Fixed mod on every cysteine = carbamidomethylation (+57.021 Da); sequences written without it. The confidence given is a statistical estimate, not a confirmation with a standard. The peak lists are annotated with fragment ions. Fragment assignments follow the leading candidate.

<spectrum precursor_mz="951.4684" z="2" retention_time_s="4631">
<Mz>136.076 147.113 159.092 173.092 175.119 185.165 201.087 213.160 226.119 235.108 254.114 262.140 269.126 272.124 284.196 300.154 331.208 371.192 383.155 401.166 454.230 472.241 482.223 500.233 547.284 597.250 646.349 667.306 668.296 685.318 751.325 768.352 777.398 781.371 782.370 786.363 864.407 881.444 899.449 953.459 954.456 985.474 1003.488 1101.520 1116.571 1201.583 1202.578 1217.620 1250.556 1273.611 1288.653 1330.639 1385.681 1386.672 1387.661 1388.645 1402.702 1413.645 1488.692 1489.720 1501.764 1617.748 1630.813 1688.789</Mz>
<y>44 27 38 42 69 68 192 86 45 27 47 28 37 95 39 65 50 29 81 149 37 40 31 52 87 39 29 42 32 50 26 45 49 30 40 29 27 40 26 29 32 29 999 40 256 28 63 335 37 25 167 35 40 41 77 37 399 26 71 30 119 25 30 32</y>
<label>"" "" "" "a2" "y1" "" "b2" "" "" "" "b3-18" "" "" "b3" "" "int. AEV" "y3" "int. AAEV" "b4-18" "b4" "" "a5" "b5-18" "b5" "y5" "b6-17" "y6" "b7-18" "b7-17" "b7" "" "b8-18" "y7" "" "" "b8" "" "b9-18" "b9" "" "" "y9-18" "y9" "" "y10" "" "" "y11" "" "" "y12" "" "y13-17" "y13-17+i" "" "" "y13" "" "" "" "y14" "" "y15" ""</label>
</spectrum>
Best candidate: EAAEVNATLPEMVSEGVR
Confidence: 0.99
Modifications: none
Molecular formula: C79H132N22O30S
Error: +1.2 ppm
Share of listed intensity explained: 76%
Cleavages seen: 13 of 17
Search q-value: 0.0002
Precursor neutral mass: 1900.922 Da
Residues whose order the peaks leave open: E1-A2, P10-E11, S14-E15, G16-V17

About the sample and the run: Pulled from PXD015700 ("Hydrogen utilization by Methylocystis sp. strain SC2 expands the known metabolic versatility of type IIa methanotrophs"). Sample from Methylocystis hydrogenophila. Recorded for this sample: strain: SC2; material: cells. The digest was prepared with trypsin. Measurements were performed with Q Exactive as the instrument.